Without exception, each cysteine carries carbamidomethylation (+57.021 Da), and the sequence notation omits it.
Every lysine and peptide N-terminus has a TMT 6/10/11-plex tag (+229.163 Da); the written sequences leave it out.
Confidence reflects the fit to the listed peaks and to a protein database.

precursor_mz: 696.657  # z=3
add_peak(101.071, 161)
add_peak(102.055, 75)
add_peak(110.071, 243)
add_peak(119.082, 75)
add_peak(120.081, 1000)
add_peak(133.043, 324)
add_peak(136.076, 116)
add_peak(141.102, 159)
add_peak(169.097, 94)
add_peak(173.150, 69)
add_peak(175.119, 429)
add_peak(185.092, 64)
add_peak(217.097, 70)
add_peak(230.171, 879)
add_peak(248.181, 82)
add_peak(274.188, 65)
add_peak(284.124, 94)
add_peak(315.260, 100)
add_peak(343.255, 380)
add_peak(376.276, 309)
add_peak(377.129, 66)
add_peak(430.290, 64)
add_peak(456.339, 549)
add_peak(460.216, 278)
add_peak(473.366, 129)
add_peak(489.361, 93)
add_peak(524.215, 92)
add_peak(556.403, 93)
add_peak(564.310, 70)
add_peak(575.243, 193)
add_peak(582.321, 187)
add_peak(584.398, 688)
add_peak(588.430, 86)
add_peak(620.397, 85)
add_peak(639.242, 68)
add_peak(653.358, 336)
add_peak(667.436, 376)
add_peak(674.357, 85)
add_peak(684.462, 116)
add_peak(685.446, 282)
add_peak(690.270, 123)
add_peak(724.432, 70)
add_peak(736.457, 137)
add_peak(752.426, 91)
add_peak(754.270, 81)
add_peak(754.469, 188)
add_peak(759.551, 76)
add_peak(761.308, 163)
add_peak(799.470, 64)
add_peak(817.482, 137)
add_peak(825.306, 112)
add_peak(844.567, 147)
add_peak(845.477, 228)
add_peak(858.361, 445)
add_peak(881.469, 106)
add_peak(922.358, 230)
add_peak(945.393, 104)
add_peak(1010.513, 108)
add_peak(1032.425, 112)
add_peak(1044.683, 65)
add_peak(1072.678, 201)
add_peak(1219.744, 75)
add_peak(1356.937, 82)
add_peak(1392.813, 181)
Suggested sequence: LLQTCFSSPADDSM[Oxidation]DR, probability 0.99
Share of listed intensity explained: 64%
Source protein: Hsp70-binding protein 1 (HSPBP1, Q9NZL4)
Position in protein: 344-359
Observed mass: 2086.949 Da
Interpreted peaks:
add_peak(101.071, 161) [imm Q]
add_peak(102.055, 75) [?]
add_peak(110.071, 243) [?]
add_peak(119.082, 75) [?]
add_peak(120.081, 1000) [imm F]
add_peak(133.043, 324) [imm C(cam)]
add_peak(136.076, 116) [?]
add_peak(141.102, 159) [?]
add_peak(169.097, 94) [?]
add_peak(173.150, 69) [?]
add_peak(175.119, 429) [y1]
add_peak(185.092, 64) [?]
add_peak(217.097, 70) [?]
add_peak(230.171, 879) [intact tag]
add_peak(248.181, 82) [?]
add_peak(274.188, 65) [?]
add_peak(284.124, 94) [internal PAD]
add_peak(315.260, 100) [a1]
add_peak(343.255, 380) [b1]
add_peak(376.276, 309) [?]
add_peak(377.129, 66) [?]
add_peak(430.290, 64) [?]
add_peak(456.339, 549) [b2]
add_peak(460.216, 278) [y4-CH4SO]
add_peak(473.366, 129) [?]
add_peak(489.361, 93) [?]
add_peak(524.215, 92) [y4]
add_peak(556.403, 93) [a3]
add_peak(564.310, 70) [?]
add_peak(575.243, 193) [y5-CH4SO]
add_peak(582.321, 187) [?]
add_peak(584.398, 688) [b3]
add_peak(588.430, 86) [?]
add_peak(620.397, 85) [?]
add_peak(639.242, 68) [y5]
add_peak(653.358, 336) [?]
add_peak(667.436, 376) [b4-H2O]
add_peak(674.357, 85) [?]
add_peak(684.462, 116) [?]
add_peak(685.446, 282) [b4]
add_peak(690.270, 123) [y6-CH4SO]
add_peak(724.432, 70) [?]
add_peak(736.457, 137) [?]
add_peak(752.426, 91) [?]
add_peak(754.270, 81) [y6]
add_peak(754.469, 188) [?]
add_peak(759.551, 76) [?]
add_peak(761.308, 163) [y7-CH4SO]
add_peak(799.470, 64) [?]
add_peak(817.482, 137) [a5]
add_peak(825.306, 112) [y7]
add_peak(844.567, 147) [?]
add_peak(845.477, 228) [b5]
add_peak(858.361, 445) [y8-CH4SO]
add_peak(881.469, 106) [?]
add_peak(922.358, 230) [y8]
add_peak(945.393, 104) [y9-CH4SO]
add_peak(1010.513, 108) [?]
add_peak(1032.425, 112) [y10-CH4SO]
add_peak(1044.683, 65) [?]
add_peak(1072.678, 201) [?]
add_peak(1219.744, 75) [?]
add_peak(1356.937, 82) [?]
add_peak(1392.813, 181) [?]

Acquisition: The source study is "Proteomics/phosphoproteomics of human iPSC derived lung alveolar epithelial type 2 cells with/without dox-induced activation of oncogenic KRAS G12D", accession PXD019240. The specimen is from Homo sapiens. The digesting enzyme was trypsin. MS/MS acquired on Q Exactive HF-X. Fragment m/z values are singly charged equivalents where a charge could be assigned, and as recorded otherwise.